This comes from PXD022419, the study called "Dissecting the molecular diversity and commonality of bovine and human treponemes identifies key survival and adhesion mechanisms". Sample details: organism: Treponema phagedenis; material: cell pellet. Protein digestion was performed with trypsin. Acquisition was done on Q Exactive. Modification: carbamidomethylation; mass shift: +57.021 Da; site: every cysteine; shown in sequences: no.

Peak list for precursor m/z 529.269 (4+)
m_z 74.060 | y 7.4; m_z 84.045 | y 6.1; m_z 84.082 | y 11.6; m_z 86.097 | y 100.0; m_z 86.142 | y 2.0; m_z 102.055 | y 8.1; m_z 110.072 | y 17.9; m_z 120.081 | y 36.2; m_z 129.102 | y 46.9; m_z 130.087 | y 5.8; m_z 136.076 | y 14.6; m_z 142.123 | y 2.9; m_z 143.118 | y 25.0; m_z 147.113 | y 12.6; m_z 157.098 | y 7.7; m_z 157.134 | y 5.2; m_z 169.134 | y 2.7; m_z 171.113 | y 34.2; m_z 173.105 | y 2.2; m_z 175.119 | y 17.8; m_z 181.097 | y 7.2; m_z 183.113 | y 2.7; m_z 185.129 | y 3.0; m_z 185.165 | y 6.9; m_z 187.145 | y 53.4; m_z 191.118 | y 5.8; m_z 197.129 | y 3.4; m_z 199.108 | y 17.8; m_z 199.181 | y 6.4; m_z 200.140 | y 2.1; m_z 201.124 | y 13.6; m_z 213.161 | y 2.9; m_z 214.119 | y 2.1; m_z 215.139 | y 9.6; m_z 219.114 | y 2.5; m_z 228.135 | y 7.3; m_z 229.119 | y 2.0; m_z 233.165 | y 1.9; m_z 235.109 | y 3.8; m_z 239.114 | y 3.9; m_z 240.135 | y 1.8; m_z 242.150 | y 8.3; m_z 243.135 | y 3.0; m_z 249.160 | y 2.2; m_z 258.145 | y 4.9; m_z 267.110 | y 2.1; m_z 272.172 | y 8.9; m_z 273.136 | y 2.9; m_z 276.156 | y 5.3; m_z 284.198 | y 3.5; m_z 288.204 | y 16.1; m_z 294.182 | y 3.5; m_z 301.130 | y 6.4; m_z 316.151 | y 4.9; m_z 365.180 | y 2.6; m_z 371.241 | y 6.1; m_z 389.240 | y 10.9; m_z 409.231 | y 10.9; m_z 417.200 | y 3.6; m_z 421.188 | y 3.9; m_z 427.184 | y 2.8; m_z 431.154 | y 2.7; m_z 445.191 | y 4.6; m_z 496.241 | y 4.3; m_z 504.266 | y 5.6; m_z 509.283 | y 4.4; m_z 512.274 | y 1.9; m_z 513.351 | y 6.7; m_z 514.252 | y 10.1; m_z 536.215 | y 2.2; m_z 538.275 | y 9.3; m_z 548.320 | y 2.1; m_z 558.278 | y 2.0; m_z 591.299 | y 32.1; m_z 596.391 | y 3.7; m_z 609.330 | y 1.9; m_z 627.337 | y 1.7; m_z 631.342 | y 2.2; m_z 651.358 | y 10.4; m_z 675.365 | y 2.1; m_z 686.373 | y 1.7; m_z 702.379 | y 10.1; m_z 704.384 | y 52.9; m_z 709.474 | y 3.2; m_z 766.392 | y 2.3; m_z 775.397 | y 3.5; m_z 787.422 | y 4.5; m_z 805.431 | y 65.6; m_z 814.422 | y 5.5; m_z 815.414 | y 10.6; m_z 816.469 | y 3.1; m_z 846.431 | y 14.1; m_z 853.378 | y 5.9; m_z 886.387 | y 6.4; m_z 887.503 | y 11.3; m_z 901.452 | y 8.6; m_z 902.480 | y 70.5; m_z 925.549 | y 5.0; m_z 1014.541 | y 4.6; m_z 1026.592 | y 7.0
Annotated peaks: y1+ +R 175.119 | y2+ +P 272.172 | y3+ +H 409.231 | y4+ +E 538.275 | y5+ +L 651.358 | y6+ +Y 814.422 | y7+ +S 901.452 | y8+ +L 1014.541 | b2+ +TL 215.139 | b2-H2O+ 197.129 | a1+ 74.060 | a2+ 187.145 | immonium E-H2O 84.045 | immonium L/I 86.097 | immonium E 102.055 | immonium H 110.072 | immonium F 120.081 | immonium Y 136.076
Rank 1: TLFATHYHELSYLEHPR
Confidence in the match: 0.99
Molecular formula: C98H140N26O27; Calculated monoisotopic mass: 2113.0381 Da; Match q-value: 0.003; Protein match: DNA mismatch repair protein MutS (mutS, A0A0B7GVD8); Location: 742-758; Neutral mass: 2113.047 Da; Order taken from the database: T1-L2, F3-E9
Likely also present: GVPTISDLEK (2+, m/z 529.79): y1+ 147.113 | b2+ 157.098 | y2+ 276.156 | y3+ 389.240 | y4+ 504.266 | y5+ 591.299 | y6+ 704.384 | y7+ 805.431 | y8+ 902.480